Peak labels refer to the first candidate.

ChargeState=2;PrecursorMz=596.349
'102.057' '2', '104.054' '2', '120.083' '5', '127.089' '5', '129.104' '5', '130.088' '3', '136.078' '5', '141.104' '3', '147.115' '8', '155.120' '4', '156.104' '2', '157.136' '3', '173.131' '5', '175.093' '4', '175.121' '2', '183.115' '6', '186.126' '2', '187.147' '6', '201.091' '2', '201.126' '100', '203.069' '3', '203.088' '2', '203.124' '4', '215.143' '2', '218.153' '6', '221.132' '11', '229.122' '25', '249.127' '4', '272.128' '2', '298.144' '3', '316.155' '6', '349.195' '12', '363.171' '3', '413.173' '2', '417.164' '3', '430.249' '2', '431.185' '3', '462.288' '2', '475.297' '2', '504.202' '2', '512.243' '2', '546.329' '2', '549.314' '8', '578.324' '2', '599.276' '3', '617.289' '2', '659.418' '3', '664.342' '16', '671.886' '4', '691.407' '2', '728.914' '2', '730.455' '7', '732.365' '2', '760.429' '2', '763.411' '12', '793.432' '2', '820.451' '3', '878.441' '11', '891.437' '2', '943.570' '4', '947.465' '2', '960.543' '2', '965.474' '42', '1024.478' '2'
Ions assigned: {"imm F": 120.083, "y1-H2O+": 129.104, "y1-NH3+": 130.088, "y1+": 147.115, "a2+": 221.132, "b2+": 249.127, "b3+": 363.171, "y4+": 475.297, "y5+": 546.329, "y6+": 659.418, "y7+": 730.455, "y9+": 943.570}
Top candidate: TFNVALASQIK
Match probability: 0.90
Modified residues: none | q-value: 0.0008 | Protein's organism: Brochothrix thermosphacta | Observed mass: 1190.683 Da
Probable co-eluting peptide: DLSDVDSIMAK [z=2] - y2+ 218.153, b2+ 229.122, b3+ 316.155, y3+ 349.195, b4+ 431.185, y5+ 549.314, y6+ 664.342, y7+ 763.411, y8+ 878.441, y9+ 965.474

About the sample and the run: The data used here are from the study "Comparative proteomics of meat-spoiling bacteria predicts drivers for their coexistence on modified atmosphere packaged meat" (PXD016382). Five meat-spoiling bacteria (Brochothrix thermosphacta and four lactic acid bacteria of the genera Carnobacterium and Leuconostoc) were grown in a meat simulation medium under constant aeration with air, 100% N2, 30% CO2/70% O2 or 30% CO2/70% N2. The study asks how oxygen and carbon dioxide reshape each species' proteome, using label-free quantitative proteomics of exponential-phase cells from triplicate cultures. Recorded for this sample: material: bacterial cells; medium: meat simulation medium; time: exponential growth phase. Enzyme: trypsin. Fragmentation was carried out by HCD, with Q Exactive HF-X as the instrument.